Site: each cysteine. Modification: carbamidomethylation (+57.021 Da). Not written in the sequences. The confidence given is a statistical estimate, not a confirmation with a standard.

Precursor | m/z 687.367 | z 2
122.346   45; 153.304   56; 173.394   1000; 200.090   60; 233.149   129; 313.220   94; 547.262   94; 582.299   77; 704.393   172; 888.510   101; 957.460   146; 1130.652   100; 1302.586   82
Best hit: DQLEAITSVLER (90%)
Mods: none
Chemical formula: C58H100N16O22
Calculated mass: 1372.7198 Da
Bonds covered: 3 of 11
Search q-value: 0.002
Species: Ferrimicrobium acidiphilum
Order taken from the database: D1-Q2, L3-E4, A5-I6, T7-R12
Annotated peaks: 704.393 y6, 888.510 y8, 1130.652 y10

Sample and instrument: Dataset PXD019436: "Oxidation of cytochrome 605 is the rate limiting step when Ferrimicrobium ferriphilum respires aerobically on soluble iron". This one is from Ferrimicrobium acidiphilum DSM 19497. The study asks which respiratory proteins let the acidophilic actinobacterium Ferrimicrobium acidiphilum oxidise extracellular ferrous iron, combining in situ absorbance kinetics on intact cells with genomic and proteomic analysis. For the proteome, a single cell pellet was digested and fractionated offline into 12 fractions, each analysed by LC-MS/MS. The sample: run type: fraction series; strain: DSM 19497; material: cells; fraction: basic reverse phase fraction 09. Digestion enzyme: trypsin. Instrument: Orbitrap Fusion (fragmentation by HCD).